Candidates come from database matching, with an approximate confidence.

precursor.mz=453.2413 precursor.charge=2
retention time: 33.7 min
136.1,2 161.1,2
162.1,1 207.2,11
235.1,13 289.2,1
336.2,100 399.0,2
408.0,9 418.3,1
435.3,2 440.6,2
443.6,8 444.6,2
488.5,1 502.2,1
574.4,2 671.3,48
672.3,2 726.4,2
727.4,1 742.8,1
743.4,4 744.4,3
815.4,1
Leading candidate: YAPGVEAAK
How sure: confident
Calculated monoisotopic mass: 904.4654 Da | Precursor mass error: +2.9 ppm | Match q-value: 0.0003
Matched peaks: y(7) 671.3, y(7)^2 336.2, b(2) 235.1, a(2) 207.2, y(7)+i 672.3

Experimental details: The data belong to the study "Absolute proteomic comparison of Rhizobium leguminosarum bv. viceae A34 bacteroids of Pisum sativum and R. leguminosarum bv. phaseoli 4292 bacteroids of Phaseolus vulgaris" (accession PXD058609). The sample: material: root nodule bacteroids. The proteins had been digested by trypsin. Fragmentation: CID; instrument: LTQ Orbitrap. The fragment scans are low resolution (about ±0.5 m/z).